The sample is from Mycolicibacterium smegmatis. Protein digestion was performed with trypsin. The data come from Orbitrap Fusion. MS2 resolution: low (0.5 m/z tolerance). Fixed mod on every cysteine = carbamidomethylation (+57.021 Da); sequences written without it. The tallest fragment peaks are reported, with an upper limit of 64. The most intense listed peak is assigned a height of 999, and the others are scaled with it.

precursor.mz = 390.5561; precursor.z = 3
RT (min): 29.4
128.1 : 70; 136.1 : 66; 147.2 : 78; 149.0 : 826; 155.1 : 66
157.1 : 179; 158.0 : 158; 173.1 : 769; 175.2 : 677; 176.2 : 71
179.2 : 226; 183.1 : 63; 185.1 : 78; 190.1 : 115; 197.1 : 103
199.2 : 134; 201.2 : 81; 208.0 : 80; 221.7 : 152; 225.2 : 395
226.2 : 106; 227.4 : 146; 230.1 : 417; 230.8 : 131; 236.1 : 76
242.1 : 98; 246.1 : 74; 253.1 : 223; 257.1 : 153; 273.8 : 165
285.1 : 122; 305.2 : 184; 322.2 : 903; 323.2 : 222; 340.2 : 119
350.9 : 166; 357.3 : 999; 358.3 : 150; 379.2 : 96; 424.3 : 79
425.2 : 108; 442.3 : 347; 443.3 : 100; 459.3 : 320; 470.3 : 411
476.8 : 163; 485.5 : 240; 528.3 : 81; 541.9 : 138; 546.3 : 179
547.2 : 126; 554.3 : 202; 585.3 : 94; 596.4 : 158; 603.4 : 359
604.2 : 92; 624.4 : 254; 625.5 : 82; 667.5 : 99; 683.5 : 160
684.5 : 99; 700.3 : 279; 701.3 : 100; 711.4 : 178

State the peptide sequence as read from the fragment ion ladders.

The neutral mass of the precursor (m/z 390.5561, 3+) is 1168.646 Da.

y series (read from the C-terminus; start 19.018, water plus a proton):
y1 175.2: +156.2 = R
y2 322.2: +147.0 = F
y3 459.3: +137.1 = H
y4 546.3: +87.0 = S
y5 603.4: +57.1 = G
y6 700.3: +96.9 = P
Last y ion to MH+: 469.4 = a gap (residues unknown)

b series read N-terminus first; origin at a proton (1.007):
b2 201.2: +200.2 = a gap that may be A + E, or L/I + S, or T + V (this step gives no order)
b3 357.3: +156.1 = R
b4 470.3: +113.0 = L/I
b6 624.4: +154.1 = a gap that may be G + P (this step gives no order)
b7 711.4: +87.0 = S
Between the last b ion and the whole peptide (MH+ - H2O): 440.2 = a gap (residues unknown)

Partial sequence: [200.2]RLPGSHFR. L is written for L/I.

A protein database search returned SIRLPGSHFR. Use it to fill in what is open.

Gap 200.2 -> SI (200.116)
Whole peptide: calculated 1168.647 Da, measured 1168.646.

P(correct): 0.99
Explained peaks:
175.2 → y1
322.2 → y2
459.3 → y3
230.1 → y3^2+
546.3 → y4
273.8 → y4^2+
603.4 → y5
700.3 → y6
350.9 → y6^2+
485.5 → y8^2+
541.9 → y9^2+
201.2 → b2
357.3 → b3
179.2 → b3^2+
470.3 → b4
624.4 → b6
711.4 → b7
157.1 → y1-18
305.2 → y2-17
528.3 → y4-18
183.1 → b2-18
340.2 → b3-17
173.1 → a2
358.3 → b3 isotope
604.2 → y5 isotope
625.5 → b6 isotope
701.3 → y6 isotope